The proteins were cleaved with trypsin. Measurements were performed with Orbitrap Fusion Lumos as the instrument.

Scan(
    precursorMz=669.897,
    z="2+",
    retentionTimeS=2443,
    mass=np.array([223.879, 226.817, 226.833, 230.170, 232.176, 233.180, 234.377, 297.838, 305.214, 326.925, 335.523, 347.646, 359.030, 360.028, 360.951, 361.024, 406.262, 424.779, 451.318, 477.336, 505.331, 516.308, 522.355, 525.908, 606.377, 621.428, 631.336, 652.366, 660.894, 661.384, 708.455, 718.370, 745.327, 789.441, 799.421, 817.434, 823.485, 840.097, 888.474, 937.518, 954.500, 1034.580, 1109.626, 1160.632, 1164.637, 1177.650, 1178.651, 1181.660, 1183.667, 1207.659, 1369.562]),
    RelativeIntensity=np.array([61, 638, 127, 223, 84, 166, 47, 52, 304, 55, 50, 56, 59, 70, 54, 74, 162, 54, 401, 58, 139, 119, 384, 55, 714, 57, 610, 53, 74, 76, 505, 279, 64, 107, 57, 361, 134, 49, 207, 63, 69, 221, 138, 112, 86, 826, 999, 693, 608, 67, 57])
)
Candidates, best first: {"(+304.21)-PNDSVAK(+304.21)": "very high"}
Mods: a TMTpro tag on the N-terminus and a TMTpro tag on K7; Molecular formula: C46[13C]14H101N11[15N]4O18; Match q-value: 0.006; Protein: High-potential iron-sulfur protein (Bd1802, Q6MM43); Precursor neutral mass: 1337.779 Da; Termini: one end was not made by the enzyme
Peak annotations: 631.336 b3, 708.455 y4, 451.318 y1, 522.355 y2, 817.434 b5, 305.214 cleaved tag, 718.370 b4, 888.474 b6, 505.331 y2-NH3, 823.485 y5, 516.308 b2, 789.441 a5, 661.384 precursor-NH3++, 660.894 precursor-H2O++, 937.518 y6, 621.428 y3, 799.421 b5-H2O